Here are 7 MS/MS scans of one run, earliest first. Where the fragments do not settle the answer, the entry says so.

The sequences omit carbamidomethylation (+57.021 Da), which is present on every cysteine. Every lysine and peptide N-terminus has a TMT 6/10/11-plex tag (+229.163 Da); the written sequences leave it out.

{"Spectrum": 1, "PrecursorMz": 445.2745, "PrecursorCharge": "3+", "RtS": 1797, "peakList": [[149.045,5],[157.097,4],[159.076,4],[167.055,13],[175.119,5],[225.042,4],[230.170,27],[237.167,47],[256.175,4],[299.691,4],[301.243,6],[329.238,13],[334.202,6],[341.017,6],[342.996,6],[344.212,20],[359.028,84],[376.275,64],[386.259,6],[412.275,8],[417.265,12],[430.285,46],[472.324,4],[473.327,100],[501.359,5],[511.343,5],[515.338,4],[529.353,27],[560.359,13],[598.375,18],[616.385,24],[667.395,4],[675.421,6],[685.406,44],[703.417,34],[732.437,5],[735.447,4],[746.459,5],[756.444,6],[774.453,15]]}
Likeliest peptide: VALSSSSPK (prob. 60%)
Fragment ions:
ion	m/z
tag ion	230.170
y2++	237.167
a1	301.243
b1	329.238
y1	376.275
y2	473.327
y3	560.359
a6	746.459
b6-H2O	756.444
b6	774.453

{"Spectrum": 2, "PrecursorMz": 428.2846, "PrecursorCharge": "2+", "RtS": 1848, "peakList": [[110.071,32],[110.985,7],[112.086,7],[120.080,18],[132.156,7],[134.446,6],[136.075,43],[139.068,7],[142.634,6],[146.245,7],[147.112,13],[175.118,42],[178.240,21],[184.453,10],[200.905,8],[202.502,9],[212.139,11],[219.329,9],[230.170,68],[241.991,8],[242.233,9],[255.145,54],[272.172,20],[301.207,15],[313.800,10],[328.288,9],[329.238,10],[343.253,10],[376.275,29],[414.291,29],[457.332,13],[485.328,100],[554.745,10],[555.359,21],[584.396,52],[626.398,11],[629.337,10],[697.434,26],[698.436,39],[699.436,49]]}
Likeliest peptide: not identified

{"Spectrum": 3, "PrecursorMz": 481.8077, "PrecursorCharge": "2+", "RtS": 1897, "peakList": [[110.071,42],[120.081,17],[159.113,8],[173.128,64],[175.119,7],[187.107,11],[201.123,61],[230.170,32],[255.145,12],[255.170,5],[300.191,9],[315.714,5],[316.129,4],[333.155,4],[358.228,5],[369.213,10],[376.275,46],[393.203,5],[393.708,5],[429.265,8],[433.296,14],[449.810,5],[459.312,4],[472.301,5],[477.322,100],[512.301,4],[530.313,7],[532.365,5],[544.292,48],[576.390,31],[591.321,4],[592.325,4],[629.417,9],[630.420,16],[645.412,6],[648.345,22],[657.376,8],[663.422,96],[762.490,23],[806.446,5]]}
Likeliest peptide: not identified

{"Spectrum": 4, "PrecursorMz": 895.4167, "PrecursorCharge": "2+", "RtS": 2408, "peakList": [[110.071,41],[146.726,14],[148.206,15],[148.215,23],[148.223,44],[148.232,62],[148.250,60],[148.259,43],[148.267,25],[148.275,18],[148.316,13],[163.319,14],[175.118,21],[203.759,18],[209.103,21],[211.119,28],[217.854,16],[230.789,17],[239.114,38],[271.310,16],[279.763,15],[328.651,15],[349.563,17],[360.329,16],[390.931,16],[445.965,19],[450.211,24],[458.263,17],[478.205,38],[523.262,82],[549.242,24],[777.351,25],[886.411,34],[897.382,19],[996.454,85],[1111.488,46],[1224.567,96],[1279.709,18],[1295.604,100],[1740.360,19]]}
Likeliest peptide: unassigned

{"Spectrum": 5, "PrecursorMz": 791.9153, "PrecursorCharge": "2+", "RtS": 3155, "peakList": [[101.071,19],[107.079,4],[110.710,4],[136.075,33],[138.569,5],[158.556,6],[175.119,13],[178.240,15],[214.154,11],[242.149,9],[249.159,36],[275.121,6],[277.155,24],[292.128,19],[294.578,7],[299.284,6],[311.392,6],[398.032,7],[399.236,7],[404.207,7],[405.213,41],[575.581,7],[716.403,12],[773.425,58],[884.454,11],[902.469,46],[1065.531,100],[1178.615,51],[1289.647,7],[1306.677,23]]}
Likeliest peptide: none found

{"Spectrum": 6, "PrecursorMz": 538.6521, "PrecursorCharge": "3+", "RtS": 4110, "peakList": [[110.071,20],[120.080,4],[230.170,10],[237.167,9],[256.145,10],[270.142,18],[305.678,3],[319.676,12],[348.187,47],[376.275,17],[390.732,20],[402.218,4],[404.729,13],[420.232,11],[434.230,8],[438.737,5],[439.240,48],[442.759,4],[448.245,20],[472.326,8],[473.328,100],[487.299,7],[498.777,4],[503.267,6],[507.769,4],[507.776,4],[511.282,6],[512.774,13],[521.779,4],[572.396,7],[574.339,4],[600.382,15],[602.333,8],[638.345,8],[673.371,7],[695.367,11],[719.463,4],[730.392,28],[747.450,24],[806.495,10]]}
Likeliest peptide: RDFVEAPPPK (prob. 40%)
Fragment ions:
ion	m/z
imm. F	120.080
tag ion	230.170
y2++	237.167
y1	376.275
b5++	438.737
y2	473.328
Likely interfering peptide: DTGVAGHFLLQAR, charge 3, m/z 538.64; its peaks: y4 487.299, b3 503.267, y5 600.382, b4 602.333, b5 673.371, b6 730.392, y6 747.450

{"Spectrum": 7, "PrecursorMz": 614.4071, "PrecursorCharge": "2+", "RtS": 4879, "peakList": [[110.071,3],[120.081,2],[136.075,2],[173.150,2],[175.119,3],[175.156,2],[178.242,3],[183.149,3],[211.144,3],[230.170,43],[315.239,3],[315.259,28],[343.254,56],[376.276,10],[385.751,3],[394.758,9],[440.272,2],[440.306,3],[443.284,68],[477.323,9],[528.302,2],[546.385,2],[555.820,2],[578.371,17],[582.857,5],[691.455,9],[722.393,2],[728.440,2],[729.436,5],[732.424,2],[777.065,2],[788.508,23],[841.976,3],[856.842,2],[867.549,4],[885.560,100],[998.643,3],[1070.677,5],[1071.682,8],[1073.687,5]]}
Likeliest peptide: IPPLTTK (prob. 65%) / LPPLTTK (prob. 30%)
I/L variants: identical fragment masses.
Fragment ions, taking the likeliest candidate:
ion	m/z
internal PL-CO	183.149
internal PL	211.144
tag ion	230.170
a1	315.259
b1	343.254
y1	376.276
y5-H2O++	385.751
y5++	394.758
b2	440.306
y6++	443.284
y2	477.323
y3	578.371
y4	691.455
y5	788.508
y6-H2O	867.549
y6	885.560

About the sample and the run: The sample under study is from Felis catus. The digestion used trypsin. Instrument for these spectra: Orbitrap Fusion Lumos.